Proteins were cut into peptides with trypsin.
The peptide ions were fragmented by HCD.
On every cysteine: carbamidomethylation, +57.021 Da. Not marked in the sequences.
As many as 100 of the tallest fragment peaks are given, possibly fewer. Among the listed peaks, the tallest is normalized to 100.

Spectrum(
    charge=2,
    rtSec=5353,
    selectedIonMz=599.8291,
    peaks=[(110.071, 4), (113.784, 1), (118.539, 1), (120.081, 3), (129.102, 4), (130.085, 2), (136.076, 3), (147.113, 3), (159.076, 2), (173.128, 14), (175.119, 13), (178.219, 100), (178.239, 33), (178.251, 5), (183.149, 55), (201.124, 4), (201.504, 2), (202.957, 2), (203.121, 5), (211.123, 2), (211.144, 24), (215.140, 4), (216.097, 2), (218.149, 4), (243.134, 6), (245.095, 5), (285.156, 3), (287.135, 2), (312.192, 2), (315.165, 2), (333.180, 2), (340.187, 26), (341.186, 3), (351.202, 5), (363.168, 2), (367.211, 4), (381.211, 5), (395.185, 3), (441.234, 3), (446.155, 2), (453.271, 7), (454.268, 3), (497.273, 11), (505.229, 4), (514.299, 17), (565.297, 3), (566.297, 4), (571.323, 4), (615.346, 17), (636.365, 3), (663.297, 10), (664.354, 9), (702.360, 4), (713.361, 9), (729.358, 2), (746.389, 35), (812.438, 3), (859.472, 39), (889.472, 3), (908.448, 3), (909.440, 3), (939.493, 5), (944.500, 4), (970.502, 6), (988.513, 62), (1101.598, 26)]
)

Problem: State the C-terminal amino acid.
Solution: It is arginine (R).

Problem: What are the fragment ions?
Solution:
mz,ion
988.513,y8
183.149,a2
859.472,y7
746.389,y6
1101.598,y9
340.187,b3
211.144,b2
514.299,y4
615.346,y5
175.119,y1
497.273,y4-17
453.271,b4
970.502,y8-18
243.134,internal LE
566.297,b5-18
215.140,internal LE-28
441.234,internal TPLE
729.358,y6-17
287.135,y2-17
312.192,a3

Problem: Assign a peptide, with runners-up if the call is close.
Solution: PLELMTPLER
Confidence: 99%

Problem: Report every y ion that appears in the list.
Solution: y1, y4, y5, y6, y7, y8 and y9.

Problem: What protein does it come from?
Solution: Pre-mRNA-processing protein 40A (PRP40A, B6EUA9), residues 215 to 224; the same sequence is also encoded elsewhere (other genes: 2).